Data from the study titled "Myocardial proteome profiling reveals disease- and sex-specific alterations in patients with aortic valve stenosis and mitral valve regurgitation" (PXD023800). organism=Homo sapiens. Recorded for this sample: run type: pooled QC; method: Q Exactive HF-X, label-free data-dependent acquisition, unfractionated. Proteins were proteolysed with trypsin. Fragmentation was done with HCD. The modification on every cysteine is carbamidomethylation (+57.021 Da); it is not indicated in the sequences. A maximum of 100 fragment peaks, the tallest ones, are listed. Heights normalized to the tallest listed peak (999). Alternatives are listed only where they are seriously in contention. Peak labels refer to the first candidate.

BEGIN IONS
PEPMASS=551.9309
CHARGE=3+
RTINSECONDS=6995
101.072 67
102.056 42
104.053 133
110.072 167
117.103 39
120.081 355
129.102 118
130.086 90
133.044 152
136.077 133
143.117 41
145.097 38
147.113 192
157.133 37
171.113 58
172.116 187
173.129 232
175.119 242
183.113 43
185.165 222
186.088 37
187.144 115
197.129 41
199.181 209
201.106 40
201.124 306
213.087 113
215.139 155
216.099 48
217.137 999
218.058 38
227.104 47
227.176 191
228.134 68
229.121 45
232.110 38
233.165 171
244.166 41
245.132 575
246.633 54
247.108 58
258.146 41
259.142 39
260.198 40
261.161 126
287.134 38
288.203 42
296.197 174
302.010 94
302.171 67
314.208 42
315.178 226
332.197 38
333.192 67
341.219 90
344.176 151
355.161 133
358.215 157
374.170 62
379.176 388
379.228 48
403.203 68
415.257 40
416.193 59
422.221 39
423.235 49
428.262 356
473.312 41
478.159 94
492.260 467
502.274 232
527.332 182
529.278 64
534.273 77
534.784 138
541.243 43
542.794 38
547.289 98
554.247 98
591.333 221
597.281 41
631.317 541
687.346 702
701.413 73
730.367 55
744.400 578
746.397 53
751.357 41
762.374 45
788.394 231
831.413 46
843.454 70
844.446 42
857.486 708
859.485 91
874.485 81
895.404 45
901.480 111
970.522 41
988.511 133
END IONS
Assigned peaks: y1 175.119 | y3 379.176 | y4 492.260 | y4^2 246.633 | y5 591.333 | y6 751.357 | y8 895.404 | y10^2 554.247 | b2 261.161 | b3 332.197 | b5 547.289 | y3-CH4SO 315.178 | y4-CH4SO 428.262 | y5-CH4SO 527.332 | y8-CH4SO 831.413 | b5-H2O 529.278 | a2 233.165 | imm(M) 104.053 | imm(F) 120.081 | imm(C(cam)) 133.044
Possible peptides:
#1 IFANTPDSGCVLGM[Oxidation]R	almost certain
Molecular formula: C69H112N20O23S2; Precursor error: +3.5 ppm; Share of listed intensity explained: 25%; Backbone bonds with an ion: 9 of 14; Protein: ATP-dependent 6-phosphofructokinase, muscle type (PFKM, P08237); Residues: 700-714; Species: Homo sapiens